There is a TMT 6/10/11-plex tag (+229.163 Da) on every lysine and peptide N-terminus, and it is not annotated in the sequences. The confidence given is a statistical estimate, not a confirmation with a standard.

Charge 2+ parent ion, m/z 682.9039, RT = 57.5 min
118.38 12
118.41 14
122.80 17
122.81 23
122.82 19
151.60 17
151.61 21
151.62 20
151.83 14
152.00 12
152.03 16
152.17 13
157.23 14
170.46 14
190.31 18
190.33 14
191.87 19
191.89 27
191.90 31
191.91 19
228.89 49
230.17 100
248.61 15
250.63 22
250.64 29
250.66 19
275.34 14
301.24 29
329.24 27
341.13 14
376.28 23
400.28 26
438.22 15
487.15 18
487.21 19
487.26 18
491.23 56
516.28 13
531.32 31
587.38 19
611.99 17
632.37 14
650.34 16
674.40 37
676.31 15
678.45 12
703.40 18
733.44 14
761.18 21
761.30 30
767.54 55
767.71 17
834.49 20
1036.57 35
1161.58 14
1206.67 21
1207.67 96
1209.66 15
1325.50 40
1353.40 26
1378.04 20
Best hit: VAMTASAQK
Estimated confidence: firm
Other candidates: n/a
PTMs: only the fixed ones | Chemical formula: C53[13C]8H107N13[15N]2O17S | Error: +2.4 ppm | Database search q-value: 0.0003 | Species: Lacticaseibacillus rhamnosus | Neutral mass: 1363.793 Da | Residues whose order the peaks leave open: S6-Q8
Explained peaks: 376.28 (y1) | 733.44 (y5) | 834.49 (y6) | 1036.57 (y8) | 329.24 (b1) | 400.28 (b2) | 531.32 (b3) | 632.37 (b4) | 703.40 (b5) | 301.24 (a1) | 674.40 (precursor-NH3++) | 230.17 (cleaved tag)

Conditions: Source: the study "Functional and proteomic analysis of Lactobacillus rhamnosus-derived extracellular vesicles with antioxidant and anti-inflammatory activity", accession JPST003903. Source organism: Lacticaseibacillus rhamnosus. Sample details: strain: BS-Pro-8 (KCTC 15876BP); material: bacterial vesicles (extracellular vesicles and cell-derived vesicles, pooled); method: TMT 6-plex, nano-LC C18, Orbitrap Exploris 480; tmt channels: extracellular vesicles and cell-derived vesicles. The protease here was trypsin. The experiment used HCD for fragmentation.